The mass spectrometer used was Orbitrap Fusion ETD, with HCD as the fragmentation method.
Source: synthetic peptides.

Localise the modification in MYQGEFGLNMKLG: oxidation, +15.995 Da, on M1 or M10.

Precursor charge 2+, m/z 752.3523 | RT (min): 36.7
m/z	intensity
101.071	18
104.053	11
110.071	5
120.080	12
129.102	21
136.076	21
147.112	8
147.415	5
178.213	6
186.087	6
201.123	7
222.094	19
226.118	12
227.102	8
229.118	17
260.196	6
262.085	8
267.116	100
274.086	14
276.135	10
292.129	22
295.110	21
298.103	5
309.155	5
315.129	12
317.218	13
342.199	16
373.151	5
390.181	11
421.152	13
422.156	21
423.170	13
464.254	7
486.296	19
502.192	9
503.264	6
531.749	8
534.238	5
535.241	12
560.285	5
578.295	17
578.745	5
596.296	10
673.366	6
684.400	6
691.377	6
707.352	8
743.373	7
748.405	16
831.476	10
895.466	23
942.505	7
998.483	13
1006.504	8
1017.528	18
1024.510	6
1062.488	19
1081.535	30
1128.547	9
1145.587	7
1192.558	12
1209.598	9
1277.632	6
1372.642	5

b(2) at 295.110, y(8) at 895.466 and y(10) at 1081.535 will fit M10 but will not fit M1. Site: M10. Peptide: MYQGEFGLNM(+15.99)KLG.

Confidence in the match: 0.99
Peak identities: a(2) at 267.116, y(10) at 1081.535, y(8) at 895.466, internal YQ at 292.129, b(2) at 295.110, imm(Y) at 136.076, y(10)-CH4SO at 1017.528, imm(Q) at 101.071, y(5) at 578.295, y(7) at 748.405, b(3) at 423.170, y(3) at 317.218, internal QGE at 315.129, imm(F) at 120.080, y(11)-NH3 at 1192.558, internal NM(+15.99)K at 390.181, imm(M) at 104.053, y(11)-H2O++ at 596.296, internal M(+15.99)K at 276.135, y(8)-CH4SO at 831.476, y(11) at 1209.598, y(9)-H2O at 1006.504, internal NM(+15.99) at 262.085, y(11)-CH4SO at 1145.587, y(4) at 464.254, internal QG at 186.087, y(6) at 691.377, internal LNM(+15.99)K at 503.264, y(9) at 1024.510, y(7)-CH4SO at 684.400, y(12) at 1372.642